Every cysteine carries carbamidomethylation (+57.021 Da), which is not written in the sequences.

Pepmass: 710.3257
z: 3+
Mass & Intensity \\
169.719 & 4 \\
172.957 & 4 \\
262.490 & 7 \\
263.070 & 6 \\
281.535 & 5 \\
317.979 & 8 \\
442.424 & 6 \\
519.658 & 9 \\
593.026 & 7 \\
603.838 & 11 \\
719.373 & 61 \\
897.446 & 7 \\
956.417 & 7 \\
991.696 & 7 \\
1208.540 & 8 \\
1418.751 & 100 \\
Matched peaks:
ion	m/z
y(12)	1418.751
b(2)	263.070
Peptide: M[Oxidation]DEM[Oxidation]ATTQISKDELDELK
Conf.: weak
Close rivals: none found

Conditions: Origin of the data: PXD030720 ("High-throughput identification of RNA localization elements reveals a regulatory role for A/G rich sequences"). organism=Mus musculus. Conditions of this sample: material: RNA pull-down eluate from differentiated neuronal cell lysate; extract: desthiobiotinylated RNA affinity purification. enzyme=trypsin. Spectra were acquired on Q Exactive HF. Processing: isotope clusters collapsed and converted to charge 1; other peaks left as measured.